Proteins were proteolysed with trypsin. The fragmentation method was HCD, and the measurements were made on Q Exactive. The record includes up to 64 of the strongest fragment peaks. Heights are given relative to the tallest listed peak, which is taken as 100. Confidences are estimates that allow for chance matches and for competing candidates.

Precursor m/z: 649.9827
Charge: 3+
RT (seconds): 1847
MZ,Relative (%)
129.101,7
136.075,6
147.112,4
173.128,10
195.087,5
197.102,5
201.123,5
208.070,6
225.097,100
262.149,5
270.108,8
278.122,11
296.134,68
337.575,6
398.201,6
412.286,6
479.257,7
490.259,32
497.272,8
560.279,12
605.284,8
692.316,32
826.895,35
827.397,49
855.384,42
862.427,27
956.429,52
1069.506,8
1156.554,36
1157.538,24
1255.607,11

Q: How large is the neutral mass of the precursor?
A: Using (m/z − 1.00728) × 3, the mass is 1946.926 Da.

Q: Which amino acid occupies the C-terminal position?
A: K, that is, lysine.

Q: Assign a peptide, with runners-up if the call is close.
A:
#1 SHAPGDKVSITYSDGGQTK - 99%

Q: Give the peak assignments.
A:
- 225.097: b2+
- 296.134: b3+
- 956.429: y9+
- 827.397: y16++ isotope
- 855.384: y8+
- 1156.554: y11+
- 826.895: y16++
- 692.316: y7+
- 490.259: y5+
- 862.427: y17++
- 278.122: b3-H2O+
- 1255.607: y12+
- 173.128: int(SI-CO)
- 497.272: int(PGDKV)
- 605.284: y6+
- 1069.506: y10+
- 270.108: int(PGD)
- 129.101: y1-H2O+
- 136.075: Imm-Y
- 398.201: int(PGDK)
- 197.102: a2+
- 201.123: int(SI)
- 147.112: y1+

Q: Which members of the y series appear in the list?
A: y1, y5, y6, y7, y8, y9, y10, y11, y12, y16 and y17.

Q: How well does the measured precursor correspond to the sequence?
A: Error -3.6 ppm vs. calculated m/z 649.9851.

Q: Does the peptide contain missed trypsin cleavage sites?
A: missed=1; after K7.

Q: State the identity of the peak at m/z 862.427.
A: Identity of m/z 862.427: y17++ - the last 17 residues (APGDKVSITYSDGGQTK), charge 2+.